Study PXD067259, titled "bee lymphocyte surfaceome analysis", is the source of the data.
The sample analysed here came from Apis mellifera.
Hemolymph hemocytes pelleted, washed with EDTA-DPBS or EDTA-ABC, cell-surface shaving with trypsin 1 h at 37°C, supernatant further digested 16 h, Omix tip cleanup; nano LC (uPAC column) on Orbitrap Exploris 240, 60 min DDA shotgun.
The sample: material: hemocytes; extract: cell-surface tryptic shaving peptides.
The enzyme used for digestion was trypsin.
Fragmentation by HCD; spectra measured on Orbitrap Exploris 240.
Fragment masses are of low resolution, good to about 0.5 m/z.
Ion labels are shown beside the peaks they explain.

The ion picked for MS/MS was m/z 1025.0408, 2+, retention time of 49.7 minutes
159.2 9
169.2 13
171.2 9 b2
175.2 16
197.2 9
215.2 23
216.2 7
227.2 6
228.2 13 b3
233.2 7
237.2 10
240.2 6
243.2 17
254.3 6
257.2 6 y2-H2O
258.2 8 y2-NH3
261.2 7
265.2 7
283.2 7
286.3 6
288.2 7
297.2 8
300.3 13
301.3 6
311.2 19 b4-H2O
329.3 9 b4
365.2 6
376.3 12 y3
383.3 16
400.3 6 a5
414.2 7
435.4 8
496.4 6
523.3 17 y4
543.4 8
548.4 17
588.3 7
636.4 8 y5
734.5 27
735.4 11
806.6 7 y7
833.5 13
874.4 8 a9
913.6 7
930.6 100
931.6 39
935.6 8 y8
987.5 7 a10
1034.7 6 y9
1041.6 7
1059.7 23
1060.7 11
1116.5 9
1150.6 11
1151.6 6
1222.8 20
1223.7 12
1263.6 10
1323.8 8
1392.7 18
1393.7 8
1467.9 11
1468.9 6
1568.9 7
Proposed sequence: LGGTVEDTELVEGLIFTQK (confidence 99%)
Monoisotopic mass: 2048.0678 Da; Explained intensity: 19%; Bond coverage: 9 of 18; Source protein: T-complex protein 1 subunit delta (551275, A0A7M7R9Q8); Protein's organism: Apis mellifera; Order not shown by the fragments: L1-G2, V5-L10, G13-L14, T17-K19